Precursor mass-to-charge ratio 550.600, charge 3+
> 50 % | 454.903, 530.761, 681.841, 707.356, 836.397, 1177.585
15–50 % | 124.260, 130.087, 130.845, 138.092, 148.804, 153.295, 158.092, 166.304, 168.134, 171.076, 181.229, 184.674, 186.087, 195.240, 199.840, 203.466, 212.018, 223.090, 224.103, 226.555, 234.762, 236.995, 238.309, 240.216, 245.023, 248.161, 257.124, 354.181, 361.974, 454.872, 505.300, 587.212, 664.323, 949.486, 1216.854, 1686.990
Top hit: ESAGQVELESDKETK
Estimated probability: 99%
Modifications: none; Formula: C67H112N18O30; Calculated monoisotopic mass: 1648.7792 Da; Bonds covered: 7 of 14; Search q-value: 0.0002; Precursor neutral mass: 1648.778 Da; Order not shown by the fragments: E1-A3, G4-Q5, V6-E7, S10-D11, K12-E13, T14-K15
Fragment annotation: y1-NH3 130.087; y2 248.161; int. AGQ 257.124; y6++ 354.181; y4 505.300; y9-H2O++ 530.761; y12++ 681.841; y6 707.356; y7 836.397; y8 949.486; y10 1177.585

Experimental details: Sample: Arabidopsis thaliana. Recorded for this sample: strain: Col-0; extract: anti-YFP co-immunoprecipitate. Proteins were cut into peptides with trypsin. Recorded on Q Exactive. Note that fragments of known charge are reported as if singly charged.